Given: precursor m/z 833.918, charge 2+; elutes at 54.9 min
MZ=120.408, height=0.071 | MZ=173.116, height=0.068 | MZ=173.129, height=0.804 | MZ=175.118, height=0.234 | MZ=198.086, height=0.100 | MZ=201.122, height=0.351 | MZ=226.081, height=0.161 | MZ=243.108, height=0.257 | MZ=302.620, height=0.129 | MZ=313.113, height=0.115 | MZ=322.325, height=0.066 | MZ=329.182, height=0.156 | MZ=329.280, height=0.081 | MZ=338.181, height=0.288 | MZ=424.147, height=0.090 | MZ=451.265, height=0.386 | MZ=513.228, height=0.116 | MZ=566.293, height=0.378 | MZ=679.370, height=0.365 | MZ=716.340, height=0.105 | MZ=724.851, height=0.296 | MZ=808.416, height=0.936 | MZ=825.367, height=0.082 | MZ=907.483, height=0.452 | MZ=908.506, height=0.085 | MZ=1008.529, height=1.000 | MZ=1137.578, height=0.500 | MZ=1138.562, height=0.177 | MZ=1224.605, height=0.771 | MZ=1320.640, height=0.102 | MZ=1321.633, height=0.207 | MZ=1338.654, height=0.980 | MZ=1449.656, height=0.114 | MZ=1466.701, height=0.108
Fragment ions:
175.118  y1 +R
338.181  y2 +Y
451.265  y3 +I
566.293  y4 +D
679.370  y5 +I
808.416  y6 +E
907.483  y7 +V
1008.529  y8 +T
1137.578  y9 +E
1224.605  y10 +S
1338.654  y11 +N
1466.701  y12 +Q
201.122  b2 +SL
329.182  b3 +Q
1320.640  y11-H2O
1321.633  y11-NH3
724.851  y12-H2O(2+)
513.228  b5-NH3
173.129  a2
243.108  internal QN
First choice: SLQNSETVEIDIYR - very strong, 99%
Calculated monoisotopic mass: 1665.8210 Da
Cleavages seen: 12 of 13
Taxon: Aspergillus brasiliensis
Neutral mass: 1665.821 Da

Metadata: The biological source of the sample is Aspergillus brasiliensis CBS 101740. Sample conditions: strain: CBS 101740; material: conidia; treatment: untreated control; dose: 0 J/cm2. Digested with trypsin. Instrument used: Q Exactive HF.